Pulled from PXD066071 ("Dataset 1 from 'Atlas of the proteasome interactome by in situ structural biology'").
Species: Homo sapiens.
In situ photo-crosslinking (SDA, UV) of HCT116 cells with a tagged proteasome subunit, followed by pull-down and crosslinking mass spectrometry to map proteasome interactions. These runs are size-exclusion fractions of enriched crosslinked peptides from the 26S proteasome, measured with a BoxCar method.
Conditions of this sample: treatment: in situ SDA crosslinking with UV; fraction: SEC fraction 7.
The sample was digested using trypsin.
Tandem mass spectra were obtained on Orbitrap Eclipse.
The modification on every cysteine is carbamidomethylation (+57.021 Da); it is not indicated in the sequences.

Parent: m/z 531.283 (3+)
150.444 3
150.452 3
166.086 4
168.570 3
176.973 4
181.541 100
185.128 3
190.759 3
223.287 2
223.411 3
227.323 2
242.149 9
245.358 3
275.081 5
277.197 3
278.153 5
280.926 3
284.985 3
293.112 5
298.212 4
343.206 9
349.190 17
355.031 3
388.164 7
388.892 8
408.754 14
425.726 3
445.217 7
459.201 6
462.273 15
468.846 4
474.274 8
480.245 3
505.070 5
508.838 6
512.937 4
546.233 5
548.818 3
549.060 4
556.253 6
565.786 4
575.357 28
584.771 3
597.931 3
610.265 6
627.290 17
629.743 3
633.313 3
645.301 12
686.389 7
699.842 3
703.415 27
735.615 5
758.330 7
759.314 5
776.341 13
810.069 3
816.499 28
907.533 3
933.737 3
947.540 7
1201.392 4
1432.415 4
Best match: CNLASVMLQLLAMK
Certainty: near certain
Runners-up: n/a
Chemical formula: C68H122N18O19S3
Calculated monoisotopic mass: 1590.8296 Da
From protein: ATP-dependent RNA helicase DHX33 (DHX33, Q9H6R0)
Residues: 437-450
Protein's organism: Homo sapiens
Residues whose order the peaks leave open: C1-N2, M13-K14
Matched peaks:
m/z 185.13: internal LA
m/z 242.15: internal LQ
m/z 275.08: b2
m/z 278.15: y2
m/z 298.21: internal LLA
m/z 349.19: y3
m/z 388.16: b3
m/z 408.75: y7 2+
m/z 459.20: b4
m/z 462.27: y4
m/z 474.27: y8 2+
m/z 546.23: b5
m/z 575.36: y5
m/z 627.29: b6-H2O
m/z 645.30: b6
m/z 686.39: y6-NH3
m/z 703.42: y6
m/z 758.33: b7-H2O
m/z 759.31: b7-NH3
m/z 776.34: b7
m/z 816.50: y7
m/z 947.54: y8